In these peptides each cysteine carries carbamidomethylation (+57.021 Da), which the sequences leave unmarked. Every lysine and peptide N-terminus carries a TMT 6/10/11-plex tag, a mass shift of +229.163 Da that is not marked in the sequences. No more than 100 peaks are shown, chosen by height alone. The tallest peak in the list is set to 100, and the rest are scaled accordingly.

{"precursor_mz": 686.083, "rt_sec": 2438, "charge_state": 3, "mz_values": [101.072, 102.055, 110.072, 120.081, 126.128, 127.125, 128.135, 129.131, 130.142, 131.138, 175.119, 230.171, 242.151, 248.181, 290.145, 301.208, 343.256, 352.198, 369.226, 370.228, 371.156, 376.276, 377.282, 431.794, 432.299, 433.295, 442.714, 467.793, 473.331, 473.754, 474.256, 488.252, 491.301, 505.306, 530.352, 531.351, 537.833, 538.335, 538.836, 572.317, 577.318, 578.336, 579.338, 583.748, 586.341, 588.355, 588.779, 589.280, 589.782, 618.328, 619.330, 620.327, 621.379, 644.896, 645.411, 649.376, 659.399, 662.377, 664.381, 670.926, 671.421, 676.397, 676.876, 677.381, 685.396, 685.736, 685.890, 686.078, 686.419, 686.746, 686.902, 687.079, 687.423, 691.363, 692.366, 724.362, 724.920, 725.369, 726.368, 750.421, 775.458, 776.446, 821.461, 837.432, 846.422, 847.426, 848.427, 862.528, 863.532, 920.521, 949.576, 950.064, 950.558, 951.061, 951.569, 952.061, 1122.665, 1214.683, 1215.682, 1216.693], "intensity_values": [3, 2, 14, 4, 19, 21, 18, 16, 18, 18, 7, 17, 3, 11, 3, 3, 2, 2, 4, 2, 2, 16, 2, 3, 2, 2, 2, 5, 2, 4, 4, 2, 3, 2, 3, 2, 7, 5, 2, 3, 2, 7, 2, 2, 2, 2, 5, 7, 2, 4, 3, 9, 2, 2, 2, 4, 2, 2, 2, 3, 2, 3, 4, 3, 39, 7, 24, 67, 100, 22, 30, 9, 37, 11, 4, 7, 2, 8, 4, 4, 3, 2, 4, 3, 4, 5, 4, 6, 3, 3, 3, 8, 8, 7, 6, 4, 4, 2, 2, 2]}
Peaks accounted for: y1 at 175.12, y5 at 588.36, y10 at 1122.67, b1 at 301.21, b3 at 577.32, b4++ at 467.79, b7++ at 621.38, b8++ at 670.93, parent+++ at 686.08, imm. Q at 101.07, imm. E at 102.06, imm. F at 120.08, whole tag at 230.17, reporter ion at 126.13, reporter ion at 127.13, reporter ion at 128.14, reporter ion at 129.13, reporter ion at 130.14, reporter ion at 131.14, parent+++ isotope at 686.42
Peptide call: AFEKPPLVQTQALR (highly likely)
Modified residues: only the fixed ones; Explained intensity: 42%; Bonds covered: 7 of 13; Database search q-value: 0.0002; Taxon: Rattus norvegicus; Neutral mass: 2055.227 Da; Residues whose order the peaks leave open: F2-E3, P5-L7, T10-L13
Further peaks fit a co-eluting peptide: EGTTPMLQLQPEEPPR [z=3] - y3 at 369.23, b4 at 618.33, y6 at 724.36, b6 at 846.42

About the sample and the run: The origin of the sample is Rattus norvegicus. The sample: material: adenohypophysis; multiplexed conditions: negative control and GnRH (gonadorelin) treated. The peptides result from digestion with trypsin. The instrument in this experiment was Q Exactive HF; ions were fragmented by HCD.